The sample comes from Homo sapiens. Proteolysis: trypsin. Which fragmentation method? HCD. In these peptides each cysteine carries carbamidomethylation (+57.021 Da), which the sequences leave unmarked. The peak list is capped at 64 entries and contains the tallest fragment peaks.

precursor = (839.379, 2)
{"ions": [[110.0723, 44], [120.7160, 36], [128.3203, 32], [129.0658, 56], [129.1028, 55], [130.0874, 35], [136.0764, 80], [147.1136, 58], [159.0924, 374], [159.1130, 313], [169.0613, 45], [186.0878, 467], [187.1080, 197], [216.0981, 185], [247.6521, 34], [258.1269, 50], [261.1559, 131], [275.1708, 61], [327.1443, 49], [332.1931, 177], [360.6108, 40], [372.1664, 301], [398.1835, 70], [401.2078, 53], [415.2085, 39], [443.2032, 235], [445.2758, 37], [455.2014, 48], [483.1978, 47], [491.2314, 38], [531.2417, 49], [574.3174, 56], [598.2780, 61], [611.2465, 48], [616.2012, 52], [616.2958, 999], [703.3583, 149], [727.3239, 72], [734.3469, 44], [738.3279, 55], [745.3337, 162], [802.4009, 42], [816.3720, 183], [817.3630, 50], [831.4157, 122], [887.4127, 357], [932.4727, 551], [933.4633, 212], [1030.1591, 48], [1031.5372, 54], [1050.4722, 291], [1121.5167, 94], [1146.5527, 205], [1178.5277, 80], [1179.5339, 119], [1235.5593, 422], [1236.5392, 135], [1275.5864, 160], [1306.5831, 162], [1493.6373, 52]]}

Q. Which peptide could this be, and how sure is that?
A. GQWAGGAYAAEPEENK (99%)

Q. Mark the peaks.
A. {"147.1136": "y1 +K", "261.1559": "y2 +N", "616.2958": "y5 +PEE", "745.3337": "y6 +E", "816.3720": "y7 +A", "887.4127": "y8 +A", "1050.4722": "y9 +Y", "1121.5167": "y10 +A", "1178.5277": "y11 +G", "1235.5593": "y12 +G", "1306.5831": "y13 +A", "186.0878": "b2 +GQ", "372.1664": "b3 +W", "443.2032": "b4 +A", "129.1028": "y1-H2O", "130.0874": "y1-NH3", "598.2780": "y5-H2O", "727.3239": "y6-H2O", "738.3279": "y14-NH3^2+", "169.0613": "b2-NH3", "483.1978": "b5-NH3", "611.2465": "b7-NH3", "415.2085": "a4", "129.0658": "AG internal", "136.0764": "imm Y", "159.0924": "imm W"}